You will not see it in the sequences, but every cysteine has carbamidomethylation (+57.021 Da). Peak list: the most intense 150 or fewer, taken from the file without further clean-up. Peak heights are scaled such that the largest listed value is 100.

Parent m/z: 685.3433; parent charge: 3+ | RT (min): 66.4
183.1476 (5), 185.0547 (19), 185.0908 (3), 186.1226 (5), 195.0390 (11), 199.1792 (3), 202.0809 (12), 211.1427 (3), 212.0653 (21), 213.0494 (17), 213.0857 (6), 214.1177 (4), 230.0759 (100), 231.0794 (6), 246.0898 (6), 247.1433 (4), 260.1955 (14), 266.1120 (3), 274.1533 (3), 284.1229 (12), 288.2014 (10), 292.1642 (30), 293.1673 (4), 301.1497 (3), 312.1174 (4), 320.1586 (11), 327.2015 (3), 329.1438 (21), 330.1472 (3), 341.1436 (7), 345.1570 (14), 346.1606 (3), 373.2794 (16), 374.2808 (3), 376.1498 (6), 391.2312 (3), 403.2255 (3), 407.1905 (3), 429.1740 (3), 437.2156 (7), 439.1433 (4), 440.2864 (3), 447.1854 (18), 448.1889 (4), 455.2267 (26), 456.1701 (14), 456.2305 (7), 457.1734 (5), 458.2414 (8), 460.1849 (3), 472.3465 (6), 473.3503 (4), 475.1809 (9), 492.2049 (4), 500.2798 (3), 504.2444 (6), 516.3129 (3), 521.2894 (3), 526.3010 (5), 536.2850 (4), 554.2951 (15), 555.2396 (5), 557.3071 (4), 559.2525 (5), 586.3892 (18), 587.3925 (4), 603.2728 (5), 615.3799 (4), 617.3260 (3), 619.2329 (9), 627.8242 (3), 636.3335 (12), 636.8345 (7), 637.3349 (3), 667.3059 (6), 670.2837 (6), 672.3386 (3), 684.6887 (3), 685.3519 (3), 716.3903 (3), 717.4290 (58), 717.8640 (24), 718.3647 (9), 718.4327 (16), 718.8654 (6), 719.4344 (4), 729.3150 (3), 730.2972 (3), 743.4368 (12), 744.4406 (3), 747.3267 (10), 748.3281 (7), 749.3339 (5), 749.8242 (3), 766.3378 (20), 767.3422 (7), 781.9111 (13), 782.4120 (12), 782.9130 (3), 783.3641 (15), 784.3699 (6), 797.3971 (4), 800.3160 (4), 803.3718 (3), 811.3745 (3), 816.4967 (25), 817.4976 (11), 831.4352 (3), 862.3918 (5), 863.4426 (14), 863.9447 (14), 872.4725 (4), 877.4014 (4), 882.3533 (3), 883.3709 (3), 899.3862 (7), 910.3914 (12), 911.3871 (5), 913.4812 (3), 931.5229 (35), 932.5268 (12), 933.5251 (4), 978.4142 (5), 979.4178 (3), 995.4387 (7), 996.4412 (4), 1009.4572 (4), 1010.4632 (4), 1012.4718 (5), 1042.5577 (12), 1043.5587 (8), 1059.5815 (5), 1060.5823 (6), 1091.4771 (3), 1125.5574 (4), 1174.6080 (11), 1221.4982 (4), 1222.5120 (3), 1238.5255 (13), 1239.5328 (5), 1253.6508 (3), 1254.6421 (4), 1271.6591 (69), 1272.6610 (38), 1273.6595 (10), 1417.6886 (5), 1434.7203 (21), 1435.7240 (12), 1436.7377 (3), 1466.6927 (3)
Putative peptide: DNVYKYPDQDVMNVLLK - 0.98
Mods: none; Theoretical neutral mass: 2053.0190 Da; Cleavages seen: 14 of 16; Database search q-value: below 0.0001; Order taken from the database: D1-N2, L16-K17
Marked peaks:
ion	m/z
y2 +LK	260.20
y3 +L	373.28
y4 +V	472.35
y5 +N	586.39
y6 +M	717.43
y7 +V	816.50
y8 +D	931.52
y9 +Q	1059.58
y10 +D	1174.61
y11 +P	1271.66
y11(2+)	636.33
y12 +Y	1434.72
y12(2+)	717.86
y13(2+) +K	781.91
y14(2+) +Y	863.44
b2 +DN	230.08
b3 +V	329.14
b4 +Y	492.20
b6 +KY	783.36
b8 +PD	995.44
b10 +QD	1238.53
y9-17	1042.56
y9-18(2+)	521.29
y11-18	1253.65
y11-17	1254.64
y11-17(2+)	627.82
y12-17	1417.69
b2-18	212.07
b2-17	213.05
b3-17	312.12
b4-17	475.18
b5-17	603.27
b6-17	766.34
b8-17	978.41
b10-17	1221.50
a2	202.08
a3	301.15
PD-28 internal	185.09
NV-28 internal	186.12
PD internal	213.09
NV internal	214.12
MN internal	246.09
YK internal	292.16
NVL internal	327.20
PDQ internal	341.14
VMN internal	345.16
YPD internal	376.15
VYK internal	391.23
NVLL internal	440.29
YKY internal	455.23
PDQD internal	456.17
MNVL internal	458.24
DVMN internal	460.18
KYPD internal	504.24
VYKY internal	554.30
PDQDV internal	555.24
b2 M+1	231.08
YK internal M+1	293.17
b3 M+1	330.15
VMN internal M+1	346.16
y3 M+1	374.28
YKY internal M+1	456.23
PDQD internal M+1	457.17
y4 M+1	473.35
y5 M+1	587.39
y11(2+) M+1	636.83
y11(2+) M+2	637.33
y12(2+) M+1	718.36
y6 M+1	718.43
y12(2+) M+2	718.87
y6 M+2	719.43
b6-17 M+1	767.34
y13(2+) M+1	782.41
y13(2+) M+2	782.91
b6 M+1	784.37
y7 M+1	817.50
y14(2+) M+1	863.94
y8 M+1	932.53
y8 M+2	933.53
b8-17 M+1	979.42
b8 M+1	996.44
y9-17 M+1	1043.56
y9 M+1	1060.58
b10-17 M+1	1222.51
b10 M+1	1239.53
y11 M+1	1272.66
y11 M+2	1273.66
y12 M+1	1435.72
y12 M+2	1436.74

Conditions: Proteolytic enzyme: trypsin. The instrument in this experiment was Orbitrap Fusion Lumos; ions were fragmented by HCD.